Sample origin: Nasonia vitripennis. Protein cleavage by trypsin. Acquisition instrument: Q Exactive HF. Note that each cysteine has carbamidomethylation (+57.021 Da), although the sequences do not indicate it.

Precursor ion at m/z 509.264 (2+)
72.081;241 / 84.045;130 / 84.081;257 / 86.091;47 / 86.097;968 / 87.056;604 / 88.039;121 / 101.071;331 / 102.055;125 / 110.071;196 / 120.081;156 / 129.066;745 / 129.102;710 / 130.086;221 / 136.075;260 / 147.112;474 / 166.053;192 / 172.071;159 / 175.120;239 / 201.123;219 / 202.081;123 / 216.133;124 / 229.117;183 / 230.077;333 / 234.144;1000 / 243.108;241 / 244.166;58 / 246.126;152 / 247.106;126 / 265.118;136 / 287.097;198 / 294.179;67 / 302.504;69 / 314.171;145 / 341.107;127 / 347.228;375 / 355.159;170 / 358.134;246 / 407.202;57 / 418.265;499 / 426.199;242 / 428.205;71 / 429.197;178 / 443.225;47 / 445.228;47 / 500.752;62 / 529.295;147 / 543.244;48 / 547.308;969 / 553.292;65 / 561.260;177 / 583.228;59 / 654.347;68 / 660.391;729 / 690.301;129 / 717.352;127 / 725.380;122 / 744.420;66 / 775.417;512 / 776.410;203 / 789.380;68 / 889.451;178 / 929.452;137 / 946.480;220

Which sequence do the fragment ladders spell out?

Given a precursor m/z of 509.264 and a charge of 2+, the neutral mass equals 1016.513 Da.

y ions in order from the C-terminus, measured from water plus a proton (19.018):
y1 147.112: +128.094 = K
y2 234.144: +87.032 = S
y3 347.228: +113.084 = L/I
y4 418.265: +71.037 = A
y5 547.308: +129.043 = E
y6 660.391: +113.083 = L/I
y7 775.417: +115.026 = D
y8 889.451: +114.034 = N
y9 946.480: +57.029 = G
Remaining mass between the last y ion and MH+: 71.04 = A

The b ladder begins at 1.007 (a proton) and is read from the N-terminus:
b? 129.066: +128.059 = a gap, perhaps Q, or A + G
b? 243.108: +114.042 = N
b? 358.134: +115.026 = D

So the match is AGNDLEAISK, and its mass works out to 1016.514 Da. Note that the steps do not separate L from I.

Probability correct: 99%
Peaks accounted for:
84.05 → imm E-H2O
84.08 → imm K-NH3
86.10 → imm L/I
87.06 → imm N
88.04 → imm D
101.07 → a2+
102.06 → imm E
129.07 → b2+
129.10 → y1-H2O+
130.09 → y1-NH3+
147.11 → y1+
172.07 → internal-GN
201.12 → internal-IS
202.08 → internal-ND-CO
216.13 → y2-H2O+
229.12 → internal-DL
230.08 → internal-ND
234.14 → y2+
243.11 → b3+
287.10 → internal-GND
314.17 → internal-LEA
341.11 → b4-NH3+
347.23 → y3+
358.13 → b4+
418.27 → y4+
429.20 → internal-DLEA
500.75 → parent-NH3++
529.30 → y5-H2O+
547.31 → y5+
583.23 → b6-NH3+
660.39 → y6+
775.42 → y7+
889.45 → y8+
929.45 → y9-NH3+
946.48 → y9+